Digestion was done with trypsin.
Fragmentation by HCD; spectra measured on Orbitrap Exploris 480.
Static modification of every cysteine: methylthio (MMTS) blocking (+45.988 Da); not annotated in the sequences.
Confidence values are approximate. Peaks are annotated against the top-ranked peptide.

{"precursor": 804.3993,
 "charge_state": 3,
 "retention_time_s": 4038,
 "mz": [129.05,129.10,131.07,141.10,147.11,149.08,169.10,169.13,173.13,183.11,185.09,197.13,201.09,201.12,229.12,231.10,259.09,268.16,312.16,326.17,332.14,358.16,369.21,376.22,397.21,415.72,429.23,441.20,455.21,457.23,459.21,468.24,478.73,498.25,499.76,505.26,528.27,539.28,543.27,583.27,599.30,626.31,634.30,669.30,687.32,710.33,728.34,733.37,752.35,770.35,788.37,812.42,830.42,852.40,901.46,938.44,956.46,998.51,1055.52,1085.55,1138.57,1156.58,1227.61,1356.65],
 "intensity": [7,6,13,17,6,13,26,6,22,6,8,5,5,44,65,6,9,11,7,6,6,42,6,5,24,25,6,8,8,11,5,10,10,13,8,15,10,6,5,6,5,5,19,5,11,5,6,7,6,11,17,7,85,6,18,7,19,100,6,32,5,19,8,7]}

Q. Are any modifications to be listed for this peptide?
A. No reportable modification.

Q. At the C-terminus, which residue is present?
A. Lysine (K)

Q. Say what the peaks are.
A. 147.11 = y1; 376.22 = y3; 505.26 = y4; 634.30 = y5; 733.37 = y6; 830.42 = y7; 415.72 = y7^2; 901.46 = y8; 998.51 = y9; 499.76 = y9^2; 1085.55 = y10; 543.27 = y10^2; 1156.58 = y11; 1227.61 = y12; 1356.65 = y13; 812.42 = y16^2; 229.12 = b2; 358.16 = b3; 457.23 = b4; 687.32 = b6; 788.37 = b7; 956.46 = b9; 1055.52 = b10; 129.10 = y1-18; 1138.57 = y11-18; 669.30 = b6-18; 770.35 = b7-18; 938.44 = b9-18; 201.12 = a2; 429.23 = a4; 141.10 = int(PA-28); 169.10 = int(PA); 169.13 = int(PV-28); 185.09 = int(SP); 197.13 = int(PV); 201.09 = int(EA); 231.10 = int(TE); 259.09 = int(EE); 268.16 = int(PAV); 326.17 = int(PVE); 332.14 = int(TET); 369.21 = int(TPAV); 397.21 = int(PAVE); 455.21 = int(PVEE); 459.21 = int(EEVT); 468.24 = int(PAVEA); 539.28 = int(PAVEAA); 583.27 = int(PVEEQ)

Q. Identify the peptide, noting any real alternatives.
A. VEEVTETPAVEAASPAPVEEQTK
Est. probability: 99%